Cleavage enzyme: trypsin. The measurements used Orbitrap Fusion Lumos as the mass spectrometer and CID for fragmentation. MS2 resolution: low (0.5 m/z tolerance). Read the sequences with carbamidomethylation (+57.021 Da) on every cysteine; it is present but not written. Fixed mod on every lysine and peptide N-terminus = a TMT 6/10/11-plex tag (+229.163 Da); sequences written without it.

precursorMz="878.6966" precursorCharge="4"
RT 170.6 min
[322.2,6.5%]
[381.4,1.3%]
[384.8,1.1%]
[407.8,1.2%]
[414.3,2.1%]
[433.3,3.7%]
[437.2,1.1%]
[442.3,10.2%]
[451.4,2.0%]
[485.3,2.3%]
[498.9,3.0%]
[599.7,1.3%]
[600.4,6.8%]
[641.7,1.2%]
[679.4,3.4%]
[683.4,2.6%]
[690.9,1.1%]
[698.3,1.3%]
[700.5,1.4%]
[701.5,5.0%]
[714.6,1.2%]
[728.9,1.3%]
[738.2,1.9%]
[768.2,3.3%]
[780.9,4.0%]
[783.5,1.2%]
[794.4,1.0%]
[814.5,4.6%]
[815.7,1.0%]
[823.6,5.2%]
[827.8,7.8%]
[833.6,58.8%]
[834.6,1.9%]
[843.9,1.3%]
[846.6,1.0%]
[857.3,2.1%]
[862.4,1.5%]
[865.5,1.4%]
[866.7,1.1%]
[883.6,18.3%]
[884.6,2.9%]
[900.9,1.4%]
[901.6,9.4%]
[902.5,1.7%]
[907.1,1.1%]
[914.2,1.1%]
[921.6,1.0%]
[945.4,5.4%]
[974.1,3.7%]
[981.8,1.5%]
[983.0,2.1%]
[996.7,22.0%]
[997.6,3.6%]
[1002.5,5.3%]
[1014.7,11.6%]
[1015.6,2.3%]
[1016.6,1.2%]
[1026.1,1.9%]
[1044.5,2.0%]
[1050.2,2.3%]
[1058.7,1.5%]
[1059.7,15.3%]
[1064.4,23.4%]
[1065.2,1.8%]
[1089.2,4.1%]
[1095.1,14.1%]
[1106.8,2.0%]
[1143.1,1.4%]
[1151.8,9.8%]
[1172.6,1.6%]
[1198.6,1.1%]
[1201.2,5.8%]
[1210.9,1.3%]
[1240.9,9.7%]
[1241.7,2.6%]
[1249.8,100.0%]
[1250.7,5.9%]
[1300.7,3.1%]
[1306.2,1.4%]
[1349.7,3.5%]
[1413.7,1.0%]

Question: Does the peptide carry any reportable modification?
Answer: No reportable modification.

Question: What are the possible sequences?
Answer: AIADTLSIPVIANGGSHDHIQQYSDIEDFR
Confidence in the match: 0.99
Competing matches: nothing close

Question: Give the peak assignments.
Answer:
y2: 322.2
b2: 414.3
b3: 485.3
b4: 600.4
y5: 679.4
b5-18: 683.4
b5: 701.5
b6: 814.5
y22^3+ or y13^2+: 833.6
b7-18: 883.6
b7-18 isotope: 884.6
b7: 901.6
b7 isotope: 902.5
y16^2+: 974.1
b8-18: 996.7
b8-18 isotope: 997.6
y17^2+: 1002.5
b8: 1014.7
b8 isotope: 1015.6
y8: 1044.5
b19^2+: 1050.2
y18^2+: 1059.7
b28^3+: 1064.4
y19^2+: 1095.1
y20^2+: 1151.8
y21^2+: 1201.2
y22-18^2+ or y22-17^2+: 1240.9
y22^2+: 1249.8
y10: 1300.7
y24^2+: 1349.7